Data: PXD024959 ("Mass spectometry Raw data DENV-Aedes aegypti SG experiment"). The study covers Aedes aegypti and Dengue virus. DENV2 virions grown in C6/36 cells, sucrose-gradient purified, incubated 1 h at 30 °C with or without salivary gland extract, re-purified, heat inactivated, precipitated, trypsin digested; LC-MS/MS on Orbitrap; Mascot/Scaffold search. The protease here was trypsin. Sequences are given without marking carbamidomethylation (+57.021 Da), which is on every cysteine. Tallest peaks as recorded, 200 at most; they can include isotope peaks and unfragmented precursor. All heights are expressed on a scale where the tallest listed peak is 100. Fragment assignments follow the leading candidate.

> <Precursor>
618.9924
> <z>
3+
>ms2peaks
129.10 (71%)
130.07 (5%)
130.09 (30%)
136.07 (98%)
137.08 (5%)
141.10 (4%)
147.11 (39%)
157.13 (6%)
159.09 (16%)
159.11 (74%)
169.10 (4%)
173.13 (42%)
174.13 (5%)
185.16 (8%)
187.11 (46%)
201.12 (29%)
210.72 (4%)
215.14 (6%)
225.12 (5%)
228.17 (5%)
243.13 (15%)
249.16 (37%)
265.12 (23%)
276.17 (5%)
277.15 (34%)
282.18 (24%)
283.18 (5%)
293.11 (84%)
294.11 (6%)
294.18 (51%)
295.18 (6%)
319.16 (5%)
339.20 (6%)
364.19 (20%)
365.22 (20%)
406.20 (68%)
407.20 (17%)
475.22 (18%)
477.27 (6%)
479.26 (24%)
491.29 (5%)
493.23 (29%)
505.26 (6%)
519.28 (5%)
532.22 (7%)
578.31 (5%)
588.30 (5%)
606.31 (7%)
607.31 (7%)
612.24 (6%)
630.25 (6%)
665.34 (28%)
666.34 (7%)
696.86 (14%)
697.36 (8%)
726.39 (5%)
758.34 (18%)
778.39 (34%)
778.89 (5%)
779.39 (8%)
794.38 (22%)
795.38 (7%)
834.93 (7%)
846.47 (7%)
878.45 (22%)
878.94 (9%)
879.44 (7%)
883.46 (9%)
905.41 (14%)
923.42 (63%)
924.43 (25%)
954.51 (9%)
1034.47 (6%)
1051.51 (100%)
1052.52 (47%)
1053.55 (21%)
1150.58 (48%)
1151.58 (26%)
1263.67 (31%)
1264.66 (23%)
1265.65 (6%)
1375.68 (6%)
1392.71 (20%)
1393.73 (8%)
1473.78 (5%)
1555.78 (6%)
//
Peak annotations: 147.11 is y1, 294.18 is y2, 365.22 is y3, 479.26 is y4, 665.34 is y5, 794.38 is y6, 923.42 is y7, 1051.51 is y8, 1150.58 is y9, 1263.67 is y10, 1392.71 is y11, 696.86 is y11^2, 1555.78 is y12, 778.39 is y12^2, 834.93 is y13^2, 878.45 is y14^2, 187.11 is b2, 129.10 is y1-H2O, 130.09 is y1-NH3, 276.17 is y2-H2O, 277.15 is y2-NH3, 905.41 is y7-H2O, 1375.68 is y11-NH3, 169.10 is b2-H2O, 282.18 is b3-H2O, 159.11 is a2, 173.13 is int SL-CO, 201.12 is int SL, 215.14 is int EL-CO, 225.12 is int EL-H2O, 228.17 is int VK, 243.13 is int EL, 265.12 is int YE-CO, 293.11 is int YE, 364.19 is int SLY, 406.20 is int LYE, 493.23 is int SLYE, 505.26 is int YELV, 519.28 is int LYEL, 136.07 is imm(Y), 159.09 is imm(W), 137.08 is imm(Y) isotope, 174.13 is int SL-CO isotope, 283.18 is b3-H2O isotope, 294.11 is int YE isotope, 295.18 is y2 isotope, 407.20 is int LYE isotope, 666.34 is y5 isotope, 697.36 is y11^2 isotope, 778.89 is y12^2 isotope, 779.39 is y12^2 2nd isotope, 795.38 is y6 isotope, 878.94 is y14^2 isotope, 879.44 is y14^2 2nd isotope, 924.43 is y7 isotope, 1052.52 is y8 isotope, 1151.58 is y9 isotope, 1264.66 is y10 isotope
ID: VSLYELVKEEWNAFK, 99%
Modifications: none
Chemical formula: C88H131N19O25
Calculated monoisotopic mass: 1853.9564 Da
Bond coverage: 14 of 14
Observed mass: 1853.955 Da